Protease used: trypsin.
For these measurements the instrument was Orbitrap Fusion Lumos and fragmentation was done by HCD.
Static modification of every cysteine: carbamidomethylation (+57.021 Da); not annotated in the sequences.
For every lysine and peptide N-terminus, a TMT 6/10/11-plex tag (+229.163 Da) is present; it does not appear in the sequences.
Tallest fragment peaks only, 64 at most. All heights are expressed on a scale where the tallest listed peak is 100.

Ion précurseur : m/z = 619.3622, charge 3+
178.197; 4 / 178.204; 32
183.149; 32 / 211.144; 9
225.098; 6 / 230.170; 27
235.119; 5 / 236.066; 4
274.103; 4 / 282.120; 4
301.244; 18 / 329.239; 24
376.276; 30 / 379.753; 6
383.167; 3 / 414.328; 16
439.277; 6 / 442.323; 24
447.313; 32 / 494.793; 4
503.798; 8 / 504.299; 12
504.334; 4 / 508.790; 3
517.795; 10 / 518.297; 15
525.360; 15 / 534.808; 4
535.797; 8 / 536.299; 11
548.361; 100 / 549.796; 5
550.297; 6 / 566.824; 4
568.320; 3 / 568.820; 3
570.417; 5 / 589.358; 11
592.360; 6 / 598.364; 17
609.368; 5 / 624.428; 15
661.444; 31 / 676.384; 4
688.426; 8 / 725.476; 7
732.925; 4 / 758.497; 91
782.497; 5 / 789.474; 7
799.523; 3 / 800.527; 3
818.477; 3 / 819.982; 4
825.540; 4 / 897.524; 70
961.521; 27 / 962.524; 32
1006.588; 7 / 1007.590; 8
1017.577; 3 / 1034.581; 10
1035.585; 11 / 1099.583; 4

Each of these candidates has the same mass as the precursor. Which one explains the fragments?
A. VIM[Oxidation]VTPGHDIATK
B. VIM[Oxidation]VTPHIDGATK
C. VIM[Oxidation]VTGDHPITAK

Answer: C (VIM[Oxidation]VTGDHPITAK).

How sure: confident
Annotated peaks: 183.149: int PI-CO; 211.144: int PI; 230.170: intact tag; 235.119: int HP; 274.103: int TGD; 301.244: a1; 329.239: b1; 376.276: y1; 379.753: y5++; 414.328: a2; 439.277: y6-H2O++; 442.323: b2; 447.313: y2; 525.360: b3-CH4SO; 548.361: y3; 549.796: b8++; 550.297: b8++ iso1; 589.358: b3; 624.428: b4-CH4SO; 661.444: y4; 688.426: b4; 725.476: b5-CH4SO; 758.497: y5; 782.497: b6-CH4SO; 789.474: b5; 897.524: b7-CH4SO; 961.521: b7; 962.524: b7 iso1; 1034.581: b8-CH4SO; 1035.585: b8-CH4SO iso1